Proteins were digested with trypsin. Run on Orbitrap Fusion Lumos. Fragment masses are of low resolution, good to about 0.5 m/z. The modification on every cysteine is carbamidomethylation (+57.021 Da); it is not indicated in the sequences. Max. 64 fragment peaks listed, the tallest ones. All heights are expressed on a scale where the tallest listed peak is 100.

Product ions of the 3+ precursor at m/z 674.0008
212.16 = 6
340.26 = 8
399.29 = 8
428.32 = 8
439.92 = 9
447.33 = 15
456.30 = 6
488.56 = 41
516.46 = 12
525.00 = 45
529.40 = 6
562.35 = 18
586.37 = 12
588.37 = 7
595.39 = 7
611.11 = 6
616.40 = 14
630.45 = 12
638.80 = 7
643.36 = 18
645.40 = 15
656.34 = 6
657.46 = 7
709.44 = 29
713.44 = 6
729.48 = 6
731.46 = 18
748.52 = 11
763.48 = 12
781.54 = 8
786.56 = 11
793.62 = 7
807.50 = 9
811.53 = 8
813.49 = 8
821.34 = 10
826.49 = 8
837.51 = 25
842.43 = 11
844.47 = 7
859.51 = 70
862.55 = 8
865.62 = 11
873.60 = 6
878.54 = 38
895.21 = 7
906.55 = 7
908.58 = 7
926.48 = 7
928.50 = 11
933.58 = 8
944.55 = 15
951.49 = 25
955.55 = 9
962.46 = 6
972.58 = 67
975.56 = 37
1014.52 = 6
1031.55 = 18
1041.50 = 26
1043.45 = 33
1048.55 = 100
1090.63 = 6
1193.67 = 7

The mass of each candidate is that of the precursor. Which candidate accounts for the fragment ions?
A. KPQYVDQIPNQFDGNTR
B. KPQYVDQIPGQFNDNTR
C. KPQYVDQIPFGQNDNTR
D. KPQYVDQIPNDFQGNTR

Candidate A.

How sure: 99%
Fragment annotation: y4 at 447.33, y9²⁺ at 525.00, y5 at 562.35, b5 at 616.40, y11²⁺ at 645.40, b11²⁺ at 656.34, y6 at 709.44, b6-H2O at 713.44, b6 at 731.46, y7 at 837.51, b7-NH3 at 842.43, b7 at 859.51, y8 at 951.49, b8-NH3 at 955.55, b8 at 972.58, y9-NH3 at 1031.55, y9 at 1048.55